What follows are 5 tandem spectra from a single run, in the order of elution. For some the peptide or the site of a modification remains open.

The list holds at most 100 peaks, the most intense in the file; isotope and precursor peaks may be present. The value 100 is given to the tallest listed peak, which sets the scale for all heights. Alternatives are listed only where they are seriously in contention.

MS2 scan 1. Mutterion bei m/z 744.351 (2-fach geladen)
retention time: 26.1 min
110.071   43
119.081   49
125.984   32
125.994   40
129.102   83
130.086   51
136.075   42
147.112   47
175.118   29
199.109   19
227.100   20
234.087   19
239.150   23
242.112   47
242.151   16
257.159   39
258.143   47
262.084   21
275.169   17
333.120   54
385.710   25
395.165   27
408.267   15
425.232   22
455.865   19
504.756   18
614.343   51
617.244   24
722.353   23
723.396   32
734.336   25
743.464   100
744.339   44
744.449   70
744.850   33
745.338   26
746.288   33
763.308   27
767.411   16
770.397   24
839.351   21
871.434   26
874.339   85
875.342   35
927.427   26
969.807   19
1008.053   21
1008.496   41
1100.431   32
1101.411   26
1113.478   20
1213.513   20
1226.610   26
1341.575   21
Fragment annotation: {"147.112": "y1", "275.169": "y2", "614.343": "y5", "871.434": "y7", "1008.496": "y8", "504.756": "y8^2", "1226.610": "y10", "262.084": "b2", "333.120": "b3", "617.244": "b5", "746.288": "b6", "874.339": "b7", "1100.431": "b9", "1213.513": "b10", "1341.575": "b11", "129.102": "y1-H2O", "130.086": "y1-NH3", "257.159": "y2-H2O", "258.143": "y2-NH3", "234.087": "a2", "744.339": "precursor^2", "227.100": "internal PE", "395.165": "internal HEQ", "110.071": "immonium H", "875.342": "b7 M+1"}
ID: TC(+57.02)AFHEQPELQK, probability 99%
PTMs: carbamidomethylation on C2 | Theoretical neutral mass: 1486.6875 Da | Explained intensity: 51% | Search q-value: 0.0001 | Precursor neutral mass: 1486.687 Da

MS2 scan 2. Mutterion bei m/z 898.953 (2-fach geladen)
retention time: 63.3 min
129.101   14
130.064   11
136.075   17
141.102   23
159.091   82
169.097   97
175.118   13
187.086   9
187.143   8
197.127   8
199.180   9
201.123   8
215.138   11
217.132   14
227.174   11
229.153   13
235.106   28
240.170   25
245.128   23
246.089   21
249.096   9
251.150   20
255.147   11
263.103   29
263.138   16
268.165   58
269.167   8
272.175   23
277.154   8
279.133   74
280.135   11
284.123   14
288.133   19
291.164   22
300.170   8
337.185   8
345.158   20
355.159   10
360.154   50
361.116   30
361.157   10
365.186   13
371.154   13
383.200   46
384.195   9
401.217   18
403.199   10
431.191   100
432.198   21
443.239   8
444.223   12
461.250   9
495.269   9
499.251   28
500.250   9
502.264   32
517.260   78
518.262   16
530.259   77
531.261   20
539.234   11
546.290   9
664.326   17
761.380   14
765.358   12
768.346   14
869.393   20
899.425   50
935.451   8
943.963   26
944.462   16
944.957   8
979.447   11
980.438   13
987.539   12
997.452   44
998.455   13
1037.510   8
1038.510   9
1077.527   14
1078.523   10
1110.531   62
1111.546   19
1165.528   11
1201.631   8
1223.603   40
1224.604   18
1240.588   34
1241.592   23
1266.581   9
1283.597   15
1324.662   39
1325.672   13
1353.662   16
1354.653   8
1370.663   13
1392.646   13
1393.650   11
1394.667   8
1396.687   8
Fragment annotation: {"461.250": "y3", "1283.597": "y10", "1396.687": "y11", "215.138": "b2", "401.217": "b3", "129.101": "y1-H2O", "443.239": "y3-H2O", "444.223": "y3-NH3", "1266.581": "y10-NH3", "197.127": "b2-H2O", "187.143": "a2", "136.075": "immonium Y", "159.091": "immonium W"}
ID: ITWLYDNTTGK(+43.01)QWK, probability 40% / other, probability 60%
Precursor neutral mass: 1795.891 Da

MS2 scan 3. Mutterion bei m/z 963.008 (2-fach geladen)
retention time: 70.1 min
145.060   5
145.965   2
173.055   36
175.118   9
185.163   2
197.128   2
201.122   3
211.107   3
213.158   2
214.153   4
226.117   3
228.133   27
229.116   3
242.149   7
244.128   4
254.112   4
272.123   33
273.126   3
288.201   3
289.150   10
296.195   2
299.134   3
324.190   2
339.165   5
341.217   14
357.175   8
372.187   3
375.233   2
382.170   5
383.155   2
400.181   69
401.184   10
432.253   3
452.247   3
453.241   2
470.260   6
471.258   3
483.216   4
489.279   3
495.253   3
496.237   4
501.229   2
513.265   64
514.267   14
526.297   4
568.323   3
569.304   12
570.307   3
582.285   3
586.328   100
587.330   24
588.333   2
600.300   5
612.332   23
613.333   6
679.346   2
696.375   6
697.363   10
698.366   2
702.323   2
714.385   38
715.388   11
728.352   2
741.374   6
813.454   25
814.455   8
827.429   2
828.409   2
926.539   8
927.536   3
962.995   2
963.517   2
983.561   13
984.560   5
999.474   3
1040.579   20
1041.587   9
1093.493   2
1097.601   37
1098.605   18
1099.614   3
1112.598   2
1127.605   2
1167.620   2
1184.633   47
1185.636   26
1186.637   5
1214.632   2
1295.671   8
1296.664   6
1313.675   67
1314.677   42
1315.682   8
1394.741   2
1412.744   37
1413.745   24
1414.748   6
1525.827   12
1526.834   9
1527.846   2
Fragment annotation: none
ID: unassigned
Precursor neutral mass: 1924.001 Da

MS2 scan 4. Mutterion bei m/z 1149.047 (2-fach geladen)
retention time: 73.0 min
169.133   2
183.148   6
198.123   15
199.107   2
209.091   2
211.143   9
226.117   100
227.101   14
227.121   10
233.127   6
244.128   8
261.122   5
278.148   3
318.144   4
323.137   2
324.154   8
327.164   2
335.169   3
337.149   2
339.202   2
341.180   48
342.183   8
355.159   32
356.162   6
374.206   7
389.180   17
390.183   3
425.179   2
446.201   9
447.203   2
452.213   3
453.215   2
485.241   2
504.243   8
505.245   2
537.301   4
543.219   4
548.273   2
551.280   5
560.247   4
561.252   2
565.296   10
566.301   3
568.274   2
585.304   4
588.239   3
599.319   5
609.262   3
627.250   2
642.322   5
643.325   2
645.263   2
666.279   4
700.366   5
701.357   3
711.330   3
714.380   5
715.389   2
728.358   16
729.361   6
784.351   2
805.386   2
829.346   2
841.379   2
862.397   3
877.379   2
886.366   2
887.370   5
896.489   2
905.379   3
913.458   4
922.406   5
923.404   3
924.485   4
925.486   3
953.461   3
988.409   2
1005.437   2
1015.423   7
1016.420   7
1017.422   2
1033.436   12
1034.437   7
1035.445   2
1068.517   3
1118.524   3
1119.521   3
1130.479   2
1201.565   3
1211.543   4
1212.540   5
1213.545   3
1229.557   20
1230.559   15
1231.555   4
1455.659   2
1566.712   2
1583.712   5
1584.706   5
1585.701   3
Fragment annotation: {"244.128": "y2", "341.180": "y3", "504.243": "y4", "714.380": "y6", "425.179": "b4", "588.239": "b5", "645.263": "b6", "905.379": "b8", "1033.436": "b9", "1130.479": "b10", "1229.557": "b11", "1455.659": "b13", "1583.712": "b14", "226.117": "y2-H2O", "227.101": "y2-NH3", "324.154": "y3-NH3", "953.461": "y8-H2O", "627.250": "b6-H2O", "887.370": "b8-H2O", "1015.423": "b9-H2O", "1211.543": "b11-H2O", "1212.540": "b11-NH3", "560.247": "a5", "877.379": "a8", "1005.437": "a9", "1201.565": "a11", "318.144": "internal YGP", "337.149": "internal PEQ-H2O", "339.202": "internal QPL", "355.159": "internal PEQ", "374.206": "internal PLY", "389.180": "internal PYQ", "446.201": "internal GPYQ", "452.213": "internal PEQP", "551.280": "internal PVPEQ", "565.296": "internal PEQPL", "585.304": "internal PYQPV", "599.319": "internal PLYPQ", "728.358": "internal PEQPLY", "227.121": "y2-H2O M+1", "342.183": "y3 M+1", "356.162": "internal PEQ M+1", "390.183": "internal PYQ M+1", "447.203": "internal GPYQ M+1", "505.245": "y4 M+1", "561.252": "a5 M+1", "566.301": "internal PEQPL M+1", "715.389": "y6 M+1", "729.361": "internal PEQPLY M+1", "1016.420": "b9-H2O M+1", "1017.422": "b9-H2O M+2", "1034.437": "b9 M+1", "1035.445": "b9 M+2", "1213.545": "b11-NH3 M+1", "1230.559": "b11 M+1", "1231.555": "b11 M+2", "1584.706": "b14 M+1", "1585.701": "b14 M+2"}
ID: FGYGYGPYQPVPEQPLYPQP, probability 99%
PTMs: none | Theoretical neutral mass: 2296.0841 Da | Explained intensity: 77% | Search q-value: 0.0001 | Species: Homo sapiens | Precursor neutral mass: 2296.079 Da

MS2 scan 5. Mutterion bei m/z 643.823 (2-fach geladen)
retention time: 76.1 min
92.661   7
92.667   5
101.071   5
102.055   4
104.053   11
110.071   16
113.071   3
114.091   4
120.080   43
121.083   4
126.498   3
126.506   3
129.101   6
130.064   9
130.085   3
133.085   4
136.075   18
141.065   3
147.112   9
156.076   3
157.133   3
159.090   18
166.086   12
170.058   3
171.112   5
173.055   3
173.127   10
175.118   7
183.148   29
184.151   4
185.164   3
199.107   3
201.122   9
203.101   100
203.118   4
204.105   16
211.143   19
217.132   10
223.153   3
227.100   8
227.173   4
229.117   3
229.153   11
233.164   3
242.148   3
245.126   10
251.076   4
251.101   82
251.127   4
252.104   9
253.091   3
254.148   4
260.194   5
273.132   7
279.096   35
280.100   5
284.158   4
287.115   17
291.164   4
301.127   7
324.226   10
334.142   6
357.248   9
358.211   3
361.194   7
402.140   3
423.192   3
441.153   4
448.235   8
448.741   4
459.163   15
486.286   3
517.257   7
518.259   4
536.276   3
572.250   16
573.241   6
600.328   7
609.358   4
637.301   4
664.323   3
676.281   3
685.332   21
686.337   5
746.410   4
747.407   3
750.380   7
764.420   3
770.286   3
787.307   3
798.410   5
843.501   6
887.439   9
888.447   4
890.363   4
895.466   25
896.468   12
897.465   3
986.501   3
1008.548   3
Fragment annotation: {"287.115": "y2", "402.140": "y3", "459.163": "y4", "572.250": "y5", "685.332": "y6", "798.410": "y7", "895.466": "y8", "448.235": "y8^2", "1008.548": "y9", "279.096": "b2", "441.153": "y4-H2O", "251.101": "a2", "324.226": "internal LPI", "609.358": "internal PILLGD", "104.053": "immonium M", "110.071": "immonium H", "136.075": "immonium Y", "252.104": "a2 M+1", "280.100": "b2 M+1", "448.741": "y8^2 M+1", "686.337": "y6 M+1", "896.468": "y8 M+1", "897.465": "y8 M+2"}
ID: DYLPILLGDHM, probability 99%
PTMs: none | Theoretical neutral mass: 1285.6377 Da | Explained intensity: 37% | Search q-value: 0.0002 | Species: Homo sapiens | Precursor neutral mass: 1285.631 Da

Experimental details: Origin (species): Homo sapiens. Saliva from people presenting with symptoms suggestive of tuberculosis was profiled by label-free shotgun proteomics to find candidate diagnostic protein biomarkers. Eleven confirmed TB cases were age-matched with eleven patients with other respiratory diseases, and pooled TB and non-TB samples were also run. The sample: material: saliva. Digestion was done with trypsin. Instrument = Q Exactive; fragmentation = HCD.